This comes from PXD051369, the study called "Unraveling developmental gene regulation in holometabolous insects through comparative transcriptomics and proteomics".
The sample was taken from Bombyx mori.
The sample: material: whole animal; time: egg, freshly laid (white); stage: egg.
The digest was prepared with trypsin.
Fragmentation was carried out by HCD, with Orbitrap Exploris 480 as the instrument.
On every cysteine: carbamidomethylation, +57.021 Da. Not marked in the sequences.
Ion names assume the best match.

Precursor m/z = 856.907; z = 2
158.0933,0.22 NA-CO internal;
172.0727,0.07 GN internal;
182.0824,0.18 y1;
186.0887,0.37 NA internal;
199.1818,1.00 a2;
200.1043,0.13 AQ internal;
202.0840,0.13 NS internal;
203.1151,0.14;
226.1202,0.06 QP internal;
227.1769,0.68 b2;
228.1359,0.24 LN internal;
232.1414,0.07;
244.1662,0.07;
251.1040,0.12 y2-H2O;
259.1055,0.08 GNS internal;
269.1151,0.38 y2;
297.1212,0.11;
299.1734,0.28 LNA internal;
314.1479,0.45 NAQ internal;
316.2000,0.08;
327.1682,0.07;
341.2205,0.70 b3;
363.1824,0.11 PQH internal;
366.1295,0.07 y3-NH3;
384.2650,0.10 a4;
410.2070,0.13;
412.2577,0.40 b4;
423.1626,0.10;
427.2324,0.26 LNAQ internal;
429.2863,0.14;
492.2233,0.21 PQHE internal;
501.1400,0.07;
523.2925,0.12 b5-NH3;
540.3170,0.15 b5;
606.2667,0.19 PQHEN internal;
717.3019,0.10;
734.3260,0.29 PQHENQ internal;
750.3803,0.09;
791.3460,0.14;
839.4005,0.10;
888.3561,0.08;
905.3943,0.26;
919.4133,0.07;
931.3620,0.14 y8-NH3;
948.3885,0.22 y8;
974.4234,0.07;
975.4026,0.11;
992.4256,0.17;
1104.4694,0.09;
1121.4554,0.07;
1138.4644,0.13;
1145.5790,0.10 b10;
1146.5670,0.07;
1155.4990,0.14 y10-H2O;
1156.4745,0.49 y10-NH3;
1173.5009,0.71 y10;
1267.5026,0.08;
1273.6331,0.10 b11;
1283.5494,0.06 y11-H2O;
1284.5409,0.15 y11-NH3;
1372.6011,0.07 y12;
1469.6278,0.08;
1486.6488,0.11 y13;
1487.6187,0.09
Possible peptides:
#1 ILNAQPQHENQGNSY - firm
Elemental formula: C72H109N23O26; Explained intensity: 77%; Bond coverage: 9 of 14; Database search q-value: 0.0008; Measured neutral mass: 1711.799 Da; Order not shown by the fragments: P6-Q7, H8-N10, G12-N13